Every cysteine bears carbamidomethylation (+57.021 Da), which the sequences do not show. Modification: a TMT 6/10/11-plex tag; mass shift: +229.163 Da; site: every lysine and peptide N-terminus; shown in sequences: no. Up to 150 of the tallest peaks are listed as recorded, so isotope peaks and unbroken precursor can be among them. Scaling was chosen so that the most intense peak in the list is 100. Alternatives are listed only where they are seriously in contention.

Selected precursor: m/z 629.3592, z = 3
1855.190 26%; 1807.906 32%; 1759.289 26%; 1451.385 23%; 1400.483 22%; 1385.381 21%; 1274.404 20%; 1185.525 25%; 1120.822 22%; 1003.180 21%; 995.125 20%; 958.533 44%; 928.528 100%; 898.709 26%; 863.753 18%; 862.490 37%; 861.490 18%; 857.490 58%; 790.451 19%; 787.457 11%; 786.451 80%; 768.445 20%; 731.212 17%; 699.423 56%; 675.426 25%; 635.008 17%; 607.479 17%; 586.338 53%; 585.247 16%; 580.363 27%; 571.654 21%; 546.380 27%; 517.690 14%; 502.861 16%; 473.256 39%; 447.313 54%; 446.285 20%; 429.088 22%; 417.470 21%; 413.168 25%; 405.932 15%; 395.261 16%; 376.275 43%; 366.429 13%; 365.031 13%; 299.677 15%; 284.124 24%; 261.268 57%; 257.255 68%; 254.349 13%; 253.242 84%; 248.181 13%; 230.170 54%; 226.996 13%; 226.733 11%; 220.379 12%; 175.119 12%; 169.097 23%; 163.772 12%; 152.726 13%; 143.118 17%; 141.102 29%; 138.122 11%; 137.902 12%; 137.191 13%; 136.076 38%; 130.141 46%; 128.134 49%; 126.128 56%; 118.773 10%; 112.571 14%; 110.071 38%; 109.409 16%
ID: QDLLSAAPADEVAK (confidence 0.99)
Chemical formula: C77[13C]8H142N18[15N]2O27 | Mass error: -0.2 ppm | Backbone bonds with an ion: 12 of 13 | From protein: ADP-ribosylation factor-like protein 3 (MGAL_10B044394, A0A8B6ELF4) | Protein's organism: Mytilus galloprovincialis | Order taken from the database: Q1-D2
Assigned peaks:
376.28,y1
447.31,y2
546.38,y3
675.43,y4
790.45,y5
861.49,y6
958.53,y7
473.26,b2
586.34,b3
699.42,b4
786.45,b5
857.49,b6
928.53,b7
768.45,b5-H2O
284.12,internal PAD
413.17,internal PADE
230.17,whole tag
126.13,reporter ion
128.13,reporter ion
130.14,reporter ion
787.46,b5 isotope

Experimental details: The sample was sourced from Mytilus galloprovincialis. Sample conditions: run type: fraction series; material: gills; mixed conditions: control, solvent control (acetone) and TDCPP 10 µg/L at 7 and 28 days; extract: high pH reversed-phase peptide fraction; fraction: fraction 3. The protease used was trypsin. For these measurements the instrument was LTQ Orbitrap Elite.